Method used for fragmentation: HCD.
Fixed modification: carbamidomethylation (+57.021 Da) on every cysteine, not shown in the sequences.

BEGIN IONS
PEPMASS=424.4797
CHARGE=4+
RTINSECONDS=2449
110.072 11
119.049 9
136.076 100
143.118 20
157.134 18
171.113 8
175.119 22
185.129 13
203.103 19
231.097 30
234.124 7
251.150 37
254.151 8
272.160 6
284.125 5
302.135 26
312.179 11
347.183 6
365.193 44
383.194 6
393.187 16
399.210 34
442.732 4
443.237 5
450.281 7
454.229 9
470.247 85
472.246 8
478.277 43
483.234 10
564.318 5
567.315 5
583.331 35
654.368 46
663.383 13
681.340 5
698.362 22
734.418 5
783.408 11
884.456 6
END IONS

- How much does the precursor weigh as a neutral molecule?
  With 1.00728 as the proton mass, (m/z − 1.00728) × 4 = 1693.890 Da.

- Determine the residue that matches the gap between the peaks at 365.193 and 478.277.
  Gap of 113.084 observed, consistent with residue mass 113.084 for leucine or isoleucine (L/I).

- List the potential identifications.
  #1 LHNLYGLTEAIASHR | very high

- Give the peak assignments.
  175.119 y1, 312.179 y2, 399.210 y3, 470.247 y4, 583.331 y5, 654.368 y6, 783.408 y7, 884.456 y8, 442.732 y8++, 251.150 b2, 365.193 b3, 478.277 b4, 698.362 b6, 347.183 b3-H2O, 681.340 b6-NH3, 450.281 a4, 143.118 int(GL-CO), 157.134 int(AI-CO), 171.113 int(GL), 185.129 int(AI), 203.103 int(TE-CO), 231.097 int(TE), 254.151 int(GLT-H2O), 272.160 int(GLT), 284.125 int(TEA-H2O), 302.135 int(TEA), 110.072 H immonium, 136.076 Y immonium, 443.237 y8++ isotope

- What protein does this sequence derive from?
  Lysosomal alpha-glucosidase (GAA, P10253), residues 571 to 585.

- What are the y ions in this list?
  y1, y2, y3, y4, y5, y6, y7 and y8.